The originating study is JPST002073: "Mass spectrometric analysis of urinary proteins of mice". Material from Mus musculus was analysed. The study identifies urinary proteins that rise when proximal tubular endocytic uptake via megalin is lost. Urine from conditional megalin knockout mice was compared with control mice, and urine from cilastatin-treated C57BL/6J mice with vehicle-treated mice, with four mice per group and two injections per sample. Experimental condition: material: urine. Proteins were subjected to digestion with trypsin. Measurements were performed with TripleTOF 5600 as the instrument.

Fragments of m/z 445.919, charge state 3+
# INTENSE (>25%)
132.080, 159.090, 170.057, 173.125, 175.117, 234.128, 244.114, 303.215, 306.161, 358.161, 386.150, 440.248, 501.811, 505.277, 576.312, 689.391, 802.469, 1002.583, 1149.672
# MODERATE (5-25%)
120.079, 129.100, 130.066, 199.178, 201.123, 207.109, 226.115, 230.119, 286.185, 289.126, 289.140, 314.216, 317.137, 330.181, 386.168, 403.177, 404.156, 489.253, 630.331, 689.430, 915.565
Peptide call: WFSILLASDKR
Match probability: 0.99
Runners-up: -
Modified residues: none
Monoisotopic mass: 1334.7347 Da
Share of listed intensity explained: 53%
Bonds covered: 9 of 10
Order taken from the database: S8-D9
Identified fragments: 175.117 (y1), 303.215 (y2), 505.277 (y4), 576.312 (y5), 689.391 (y6), 802.469 (y7), 915.565 (y8), 1002.583 (y9), 1149.672 (y10), 286.185 (y2-NH3), 403.177 (b3-H2O), 306.161 (a2), 440.248 (prec-NH3^3), 201.123 (internal-SI), 120.079 (imm F), 159.090 (imm W)